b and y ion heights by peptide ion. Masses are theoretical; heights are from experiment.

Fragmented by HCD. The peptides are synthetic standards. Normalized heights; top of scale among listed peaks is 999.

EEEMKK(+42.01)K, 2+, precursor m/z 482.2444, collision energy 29
[147.113, 799] [y1];
[259.092, 240] [b2];
[317.218, 999] [y2];
[353.202, 210] [y5(2+)];
[445.313, 539] [y3];
[576.354, 909] [y4];
[705.396, 749] [y5];
[817.376, 150] [b6]

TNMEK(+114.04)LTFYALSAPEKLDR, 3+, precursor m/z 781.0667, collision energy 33
[175.119, 220] [y1];
[216.098, 450] [b2];
[290.146, 60] [y2];
[347.138, 90] [b3];
[379.214, 290] [y6(2+)];
[403.230, 60] [y3];
[414.732, 70] [y7(2+)];
[458.248, 80] [y8(2+)];
[476.181, 60] [b4];
[514.790, 110] [y9(2+)];
[531.325, 150] [y4];
[550.309, 80] [y10(2+)];
[631.841, 60] [y11(2+)];
[660.367, 80] [y5];
[705.375, 120] [y12(2+)];
[718.319, 60] [b5];
[755.899, 170] [y13(2+)];
[757.420, 999] [y6];
[812.441, 180] [y14(2+)];
[828.457, 330] [y7];
[831.403, 60] [b6];
[915.489, 829] [y8];
[932.451, 60] [b7];
[933.510, 150] [y15(2+)];
[998.031, 70] [y16(2+)];
[1028.573, 400] [y9];
[1063.551, 60] [y17(2+)];
[1079.519, 70] [b8];
[1099.611, 320] [y10];
[1262.674, 140] [y11];
[1313.620, 30] [b10];
[1409.742, 60] [y12];
[1510.790, 110] [y13]

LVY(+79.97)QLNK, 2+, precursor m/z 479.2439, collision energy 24
[147.113, 80] [y1];
[213.160, 240] [b2];
[261.156, 80] [y2];
[374.240, 40] [y3];
[422.702, 130] [y6(2+)];
[456.189, 50] [b3];
[502.298, 40] [y4];
[584.248, 80] [b4];
[697.332, 50] [b5];
[745.328, 999] [y5];
[811.375, 20] [b6];
[844.396, 280] [y6]

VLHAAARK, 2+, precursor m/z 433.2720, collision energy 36
[147.113, 100] [y1];
[213.160, 40] [b2];
[327.196, 859] [y6(2+)];
[350.219, 180] [b3];
[374.251, 60] [y3];
[383.738, 70] [y7(2+)];
[421.256, 20] [b4];
[445.288, 390] [y4];
[516.325, 999] [y5];
[653.384, 410] [y6];
[766.468, 40] [y7]

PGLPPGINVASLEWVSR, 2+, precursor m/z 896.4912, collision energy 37
[155.081, 460] [b2];
[175.119, 110] [y1];
[262.151, 50] [y2];
[268.166, 220] [b3];
[361.219, 40] [y3];
[365.218, 200] [b4];
[519.293, 10] [b6];
[547.299, 200] [y4];
[676.341, 70] [y5];
[714.386, 170] [y13(2+)];
[762.912, 999] [y14(2+)];
[789.425, 70] [y6];
[876.457, 200] [y7];
[947.495, 470] [y8];
[1046.563, 180] [y9];
[1160.606, 370] [y10];
[1273.690, 70] [y11];
[1330.711, 200] [y12];
[1427.764, 500] [y13];
[1524.817, 170] [y14]

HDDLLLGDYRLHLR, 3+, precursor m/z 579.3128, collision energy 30
[175.119, 119] [y1];
[253.093, 166] [b2];
[368.120, 71] [b3];
[429.259, 999] [y6(2+)];
[481.204, 71] [b4];
[515.283, 24] [y8(2+)];
[538.346, 24] [y4];
[571.825, 71] [y9(2+)];
[594.288, 95] [b5];
[628.367, 71] [y10(2+)];
[684.909, 166] [y11(2+)];
[707.372, 48] [b6];
[724.868, 24] [b12(2+)];
[742.423, 333] [y12(2+)];
[799.936, 500] [y13(2+)];
[879.421, 143] [b8]

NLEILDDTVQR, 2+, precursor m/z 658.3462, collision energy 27
[175.119, 70] [y1];
[228.134, 999] [b2];
[303.178, 60] [y2];
[357.177, 799] [b3];
[402.246, 40] [y3];
[423.719, 30] [y7(2+)];
[470.261, 220] [b4];
[480.261, 10] [y8(2+)];
[503.294, 140] [y4];
[583.345, 30] [b5];
[601.325, 10] [y10(2+)];
[618.321, 190] [y5];
[733.348, 500] [y6];
[846.432, 819] [y7];
[959.516, 579] [y8];
[1088.558, 539] [y9]

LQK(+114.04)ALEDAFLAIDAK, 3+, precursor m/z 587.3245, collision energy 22
[147.113, 30] [y1];
[218.150, 130] [y2];
[242.150, 140] [b2];
[315.695, 110] [y6(2+)];
[333.177, 90] [y3];
[334.708, 40] [b5(2+)];
[389.229, 210] [y7(2+)];
[399.229, 130] [b6(2+)];
[424.747, 40] [y8(2+)];
[446.261, 300] [y4];
[456.743, 240] [b7(2+)];
[482.261, 20] [y9(2+)];
[484.288, 50] [b3];
[492.261, 370] [b8(2+)];
[517.298, 999] [y5];
[546.782, 20] [y10(2+)];
[555.325, 50] [b4];
[565.796, 400] [b9(2+)];
[622.338, 220] [b10(2+)];
[630.382, 909] [y6];
[657.856, 80] [b11(2+)];
[668.409, 150] [b5];
[714.398, 20] [b12(2+)];
[759.912, 240] [y13(2+)];
[771.912, 20] [b13(2+)];
[777.451, 669] [y7];
[797.452, 120] [b6];
[823.941, 40] [y14(2+)];
[848.488, 150] [y8];
[912.479, 90] [b7];
[963.515, 230] [y9];
[983.516, 420] [b8];
[1092.557, 40] [y10];
[1130.584, 250] [b9];
[1314.705, 10] [b11]